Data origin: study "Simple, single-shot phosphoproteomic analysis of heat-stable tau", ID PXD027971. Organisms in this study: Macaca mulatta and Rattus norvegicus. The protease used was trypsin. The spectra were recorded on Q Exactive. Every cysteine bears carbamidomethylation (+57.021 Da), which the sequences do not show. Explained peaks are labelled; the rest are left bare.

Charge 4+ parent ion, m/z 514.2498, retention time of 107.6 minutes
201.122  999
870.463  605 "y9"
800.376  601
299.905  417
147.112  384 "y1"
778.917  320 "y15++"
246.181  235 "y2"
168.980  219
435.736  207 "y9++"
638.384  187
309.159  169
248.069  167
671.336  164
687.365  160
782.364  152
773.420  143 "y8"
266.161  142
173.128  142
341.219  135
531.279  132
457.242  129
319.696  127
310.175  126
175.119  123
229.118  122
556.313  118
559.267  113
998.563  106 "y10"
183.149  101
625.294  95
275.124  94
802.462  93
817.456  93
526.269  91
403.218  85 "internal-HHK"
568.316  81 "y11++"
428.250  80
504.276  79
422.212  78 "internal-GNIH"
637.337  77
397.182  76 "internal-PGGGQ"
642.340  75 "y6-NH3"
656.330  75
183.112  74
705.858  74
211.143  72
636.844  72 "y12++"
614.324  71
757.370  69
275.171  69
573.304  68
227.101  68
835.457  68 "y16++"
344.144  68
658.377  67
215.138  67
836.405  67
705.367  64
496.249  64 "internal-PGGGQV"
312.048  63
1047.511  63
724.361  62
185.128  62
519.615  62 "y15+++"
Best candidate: CGS(ph)LGNIHHKPGGGQVEVK (confidence 0.90)
Chemical formula: C83H137N28O29PS
Precursor error: +6.6 ppm
Matched intensity: 29%
Cleavages seen: 9 of 18
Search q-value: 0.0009
Neutral mass: 2052.970 Da